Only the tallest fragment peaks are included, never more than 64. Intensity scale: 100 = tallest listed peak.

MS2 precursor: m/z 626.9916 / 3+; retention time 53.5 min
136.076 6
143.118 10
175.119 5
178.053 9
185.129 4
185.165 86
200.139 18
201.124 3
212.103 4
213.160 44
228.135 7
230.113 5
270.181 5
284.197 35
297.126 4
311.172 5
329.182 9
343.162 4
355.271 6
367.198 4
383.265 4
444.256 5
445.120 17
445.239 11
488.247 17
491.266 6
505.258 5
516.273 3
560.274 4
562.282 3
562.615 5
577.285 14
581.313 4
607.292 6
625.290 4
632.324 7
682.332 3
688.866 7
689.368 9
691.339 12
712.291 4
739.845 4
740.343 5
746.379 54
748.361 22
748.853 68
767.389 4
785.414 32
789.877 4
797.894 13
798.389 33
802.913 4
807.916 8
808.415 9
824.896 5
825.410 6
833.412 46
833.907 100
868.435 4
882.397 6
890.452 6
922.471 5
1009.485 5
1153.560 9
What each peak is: 175.119 y1; 488.247 y4; 785.414 y7; 922.471 y8; 505.258 y9 2+; 1153.560 y11; 577.285 y11 2+; 691.339 y13 2+; 748.853 y14 2+; 798.389 y15 2+; 833.907 y16 2+; 890.452 y17 2+; 213.160 b2; 284.197 b3; 383.265 b4; 682.332 y13-H2O 2+; 739.845 y14-H2O 2+; 740.343 y14-NH3 2+; 789.877 y15-NH3 2+; 824.896 y16-H2O 2+; 185.165 a2; 355.271 a4; 185.129 internal-IA; 201.124 internal-SL
Possible sequences: {"VIAVN[Deamidated]EVGSSHPSLPSER": "confident"}
Intensity explained: 58%
Backbone bonds with an ion: 11 of 17
Organism: Rattus norvegicus

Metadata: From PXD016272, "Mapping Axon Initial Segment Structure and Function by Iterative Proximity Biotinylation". Source organism: Rattus norvegicus. Biotin-treated DIV14 neurons expressing BirA* fusions; streptavidin bead capture, on-bead reduction, alkylation and trypsin digestion, C18 ZipTip cleanup; nanoLC on 15-cm EasySpray C18, 90-min gradient, Q Exactive Plus data-dependent top-10 HCD, spectral counting. The sample: strain: Sprague-Dawley; material: primary hippocampal neurons; extract: streptavidin pull-down of biotinylated proteins. The proteins were cleaved with trypsin. Fragmentation technique: HCD.